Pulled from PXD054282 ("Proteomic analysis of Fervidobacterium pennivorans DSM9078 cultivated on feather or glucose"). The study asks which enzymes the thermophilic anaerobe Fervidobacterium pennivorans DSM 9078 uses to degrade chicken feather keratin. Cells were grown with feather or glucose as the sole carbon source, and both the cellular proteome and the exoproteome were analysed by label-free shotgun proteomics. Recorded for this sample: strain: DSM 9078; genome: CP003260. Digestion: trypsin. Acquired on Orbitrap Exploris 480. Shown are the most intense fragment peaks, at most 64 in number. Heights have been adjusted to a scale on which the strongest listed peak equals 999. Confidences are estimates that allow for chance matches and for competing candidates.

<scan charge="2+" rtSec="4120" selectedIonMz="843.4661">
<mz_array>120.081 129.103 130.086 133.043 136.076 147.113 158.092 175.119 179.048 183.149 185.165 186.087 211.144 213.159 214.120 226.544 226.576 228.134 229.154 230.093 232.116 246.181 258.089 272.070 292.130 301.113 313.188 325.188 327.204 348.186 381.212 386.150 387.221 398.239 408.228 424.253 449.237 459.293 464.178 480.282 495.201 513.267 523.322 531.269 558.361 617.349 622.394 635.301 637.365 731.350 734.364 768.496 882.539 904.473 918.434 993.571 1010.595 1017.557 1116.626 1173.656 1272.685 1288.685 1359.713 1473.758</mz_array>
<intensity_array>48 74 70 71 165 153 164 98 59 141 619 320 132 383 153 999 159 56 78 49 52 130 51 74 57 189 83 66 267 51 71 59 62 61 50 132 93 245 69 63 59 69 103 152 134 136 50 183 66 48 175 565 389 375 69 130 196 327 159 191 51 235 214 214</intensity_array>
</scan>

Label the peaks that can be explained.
{"147.11": "y1", "246.18": "y2", "459.29": "y4", "558.36": "y5", "768.50": "y7", "882.54": "y8", "1010.60": "y9", "1173.66": "y10", "1288.69": "y11", "1359.71": "y12", "1473.76": "y13", "213.16": "b2", "327.20": "b3", "398.24": "b4", "513.27": "b5", "918.43": "b8", "129.10": "y1-H2O", "130.09": "y1-NH3", "229.15": "y2-NH3", "993.57": "y9-NH3", "381.21": "b4-NH3", "185.17": "a2", "158.09": "int. NA-CO", "183.15": "int. PI-CO", "186.09": "int. NA", "211.14": "int. PI", "214.12": "int. VN", "292.13": "int. YQ", "301.11": "int. NAD", "313.19": "int. VNV", "325.19": "int. NPI", "424.25": "int. NPIV", "464.18": "int. NADY", "523.32": "int. PIVNV", "622.39": "int. PIVNVV", "136.08": "immonium Y"}

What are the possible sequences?
1) IVNADYQNPIVNVVK - 99%